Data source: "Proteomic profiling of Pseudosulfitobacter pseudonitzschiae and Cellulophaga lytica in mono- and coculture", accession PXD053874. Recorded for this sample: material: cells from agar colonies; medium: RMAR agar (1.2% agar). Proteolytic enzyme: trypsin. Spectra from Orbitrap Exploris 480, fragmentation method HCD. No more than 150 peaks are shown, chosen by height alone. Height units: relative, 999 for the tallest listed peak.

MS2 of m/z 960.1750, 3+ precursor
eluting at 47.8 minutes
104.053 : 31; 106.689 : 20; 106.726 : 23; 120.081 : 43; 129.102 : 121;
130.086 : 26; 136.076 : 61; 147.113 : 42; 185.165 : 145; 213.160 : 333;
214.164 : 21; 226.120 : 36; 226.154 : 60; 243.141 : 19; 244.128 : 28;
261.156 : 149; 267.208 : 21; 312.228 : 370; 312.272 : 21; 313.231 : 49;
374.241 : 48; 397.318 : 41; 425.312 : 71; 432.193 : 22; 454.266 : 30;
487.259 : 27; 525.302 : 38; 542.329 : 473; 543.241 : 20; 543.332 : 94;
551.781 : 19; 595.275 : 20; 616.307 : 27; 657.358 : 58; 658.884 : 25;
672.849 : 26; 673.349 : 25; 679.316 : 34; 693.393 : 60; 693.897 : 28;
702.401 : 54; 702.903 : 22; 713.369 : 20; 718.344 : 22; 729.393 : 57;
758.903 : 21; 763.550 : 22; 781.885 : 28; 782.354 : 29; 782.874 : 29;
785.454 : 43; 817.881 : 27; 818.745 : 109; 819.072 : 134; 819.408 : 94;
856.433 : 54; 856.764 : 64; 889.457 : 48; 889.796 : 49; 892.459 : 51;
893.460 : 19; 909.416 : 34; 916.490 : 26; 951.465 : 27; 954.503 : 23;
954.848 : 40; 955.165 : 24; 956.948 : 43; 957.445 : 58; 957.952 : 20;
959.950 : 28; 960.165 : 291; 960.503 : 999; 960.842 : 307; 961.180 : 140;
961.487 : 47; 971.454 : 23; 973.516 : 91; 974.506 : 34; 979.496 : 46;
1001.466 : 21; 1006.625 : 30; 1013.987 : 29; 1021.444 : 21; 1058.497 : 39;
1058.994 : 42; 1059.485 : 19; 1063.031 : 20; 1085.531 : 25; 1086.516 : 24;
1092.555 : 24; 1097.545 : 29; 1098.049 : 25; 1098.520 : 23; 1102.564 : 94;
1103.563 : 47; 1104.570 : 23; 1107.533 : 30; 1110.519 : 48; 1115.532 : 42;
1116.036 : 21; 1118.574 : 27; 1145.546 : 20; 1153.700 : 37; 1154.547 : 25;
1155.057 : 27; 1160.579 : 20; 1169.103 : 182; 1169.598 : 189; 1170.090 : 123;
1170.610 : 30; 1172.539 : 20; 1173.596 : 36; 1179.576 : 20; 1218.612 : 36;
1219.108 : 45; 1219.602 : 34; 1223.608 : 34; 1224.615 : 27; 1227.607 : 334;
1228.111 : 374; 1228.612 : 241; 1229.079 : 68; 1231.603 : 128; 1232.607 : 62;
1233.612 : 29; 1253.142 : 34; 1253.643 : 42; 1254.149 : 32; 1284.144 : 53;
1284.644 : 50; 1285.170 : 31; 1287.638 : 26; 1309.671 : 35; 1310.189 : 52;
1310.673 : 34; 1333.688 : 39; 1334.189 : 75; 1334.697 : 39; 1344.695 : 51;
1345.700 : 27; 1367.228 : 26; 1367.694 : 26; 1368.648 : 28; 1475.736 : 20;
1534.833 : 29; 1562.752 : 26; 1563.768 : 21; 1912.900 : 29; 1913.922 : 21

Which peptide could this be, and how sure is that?
IVVLPKIDQFYSMIEEGMKDPAINK, confident

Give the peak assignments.
104.053 [imm. M], 120.081 [imm. F], 129.102 [y1-H2O], 130.086 [y1-NH3], 136.076 [imm. Y], 147.113 [y1], 185.165 [a2], 213.160 [b2], 214.164 [b2 13C], 226.154 [int. PK], 244.128 [y2-NH3], 261.156 [y2], 312.228 [b3], 313.231 [b3 13C], 374.241 [y3], 397.318 [a4], 425.312 [b4], 432.193 [int. GMKD], 454.266 [int. PKID], 487.259 [y9++], 525.302 [y5-NH3], 542.329 [y5], 543.332 [y5 13C], 551.781 [y10++], 616.307 [y11++], 657.358 [y6], 658.884 [b11++], 672.849 [y12++], 673.349 [y12++ 13C], 693.393 [b12-H2O++], 693.897 [b12-H2O++ 13C], 702.401 [b12++], 702.903 [b12++ 13C], 729.393 [int. PKIDQF], 758.903 [b13-H2O++], 763.550 [b7], 781.885 [y14++], 785.454 [y7], 856.433 [y22+++], 856.764 [y22+++ 13C], 889.457 [y23+++], 889.796 [y23+++ 13C], 916.490 [y8], 954.503 [prec-NH3+++], 973.516 [y9], 1006.625 [b9], 1058.497 [y18++], 1058.994 [y18++ 13C], 1085.531 [y10-NH3], 1102.564 [y10], 1103.563 [y10 13C], 1104.570 [y10 13C2], 1153.700 [b10], 1160.579 [b20-NH3++], 1169.103 [b20++], 1169.598 [b20++ 13C], 1170.090 [b20++ 13C2], 1218.612 [y21-H2O++], 1219.108 [y21-H2O++ 13C], 1219.602 [y21-H2O++ 13C2], 1227.607 [y21++], 1228.111 [y21++ 13C], 1228.612 [y21++ 13C2], 1231.603 [y11], 1232.607 [y11 13C], 1233.612 [y11 13C2], 1253.142 [b22++], 1253.643 [b22++ 13C], 1254.149 [b22++ 13C2], 1284.144 [y22++], 1284.644 [y22++ 13C], 1309.671 [b23++], 1333.688 [y23++], 1334.189 [y23++ 13C], 1334.697 [y23++ 13C2], 1344.695 [y12], 1345.700 [y12 13C], 1475.736 [y13], 1534.833 [b13], 1562.752 [y14], 1563.768 [y14 13C]